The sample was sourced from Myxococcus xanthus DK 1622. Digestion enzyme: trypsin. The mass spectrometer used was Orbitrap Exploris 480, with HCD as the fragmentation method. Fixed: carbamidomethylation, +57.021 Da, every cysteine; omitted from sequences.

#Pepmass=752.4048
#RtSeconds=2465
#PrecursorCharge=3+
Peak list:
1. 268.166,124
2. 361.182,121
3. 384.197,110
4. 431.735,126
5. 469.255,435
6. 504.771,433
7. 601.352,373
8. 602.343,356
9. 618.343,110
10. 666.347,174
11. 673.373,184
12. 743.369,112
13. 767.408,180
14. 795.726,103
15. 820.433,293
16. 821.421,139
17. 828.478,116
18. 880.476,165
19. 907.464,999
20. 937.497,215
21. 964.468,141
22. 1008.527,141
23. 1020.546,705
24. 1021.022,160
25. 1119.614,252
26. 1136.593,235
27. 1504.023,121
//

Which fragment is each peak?
y8 907.464
y9 1020.546
y7 820.433
y10 1119.614
b12 1136.593
b10 937.497
b7 666.347
b9 880.476
b11 1008.527
int(PAV) 268.166
y3 361.182

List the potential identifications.
TPEAPAVTLGAQVLSFAQLDAR
ID confidence: 0.95
Could also be: none in contention

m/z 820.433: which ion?
m/z 820.433: y7, the last 7 residues (FAQLDAR), charge 1+.